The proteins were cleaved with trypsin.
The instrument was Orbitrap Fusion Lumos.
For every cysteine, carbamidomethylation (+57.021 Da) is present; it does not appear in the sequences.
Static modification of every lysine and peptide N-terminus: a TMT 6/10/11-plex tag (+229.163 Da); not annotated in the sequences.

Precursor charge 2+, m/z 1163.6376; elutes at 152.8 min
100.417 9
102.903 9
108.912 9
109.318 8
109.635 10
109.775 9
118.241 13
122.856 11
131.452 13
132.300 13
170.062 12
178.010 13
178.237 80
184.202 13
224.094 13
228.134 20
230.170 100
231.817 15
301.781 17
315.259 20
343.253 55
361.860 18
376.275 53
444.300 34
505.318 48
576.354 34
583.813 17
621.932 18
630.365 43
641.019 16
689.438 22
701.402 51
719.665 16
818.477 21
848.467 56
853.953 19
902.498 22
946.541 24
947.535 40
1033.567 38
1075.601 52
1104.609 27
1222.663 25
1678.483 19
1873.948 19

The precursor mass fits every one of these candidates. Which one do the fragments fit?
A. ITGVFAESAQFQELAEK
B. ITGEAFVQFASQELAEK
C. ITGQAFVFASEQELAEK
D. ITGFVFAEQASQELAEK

The answer is ITGEAFVQFASQELAEK, option B. Matched b and y ion counts: 9 for A, 16 for B, 9 for C and 11 for D.

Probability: 99%
Identified fragments: VQ internal = 228.134, tag ion = 230.170, a1 = 315.259, b1 = 343.253, y1 = 376.275, b2 = 444.300, y2 = 505.318, y3 = 576.354, b4 = 630.365, y4 = 689.438, b5 = 701.402, y5 = 818.477, b6 = 848.467, y6 = 946.541, b7 = 947.535, y7 = 1033.567, b8 = 1075.601, y8 = 1104.609, b9 = 1222.663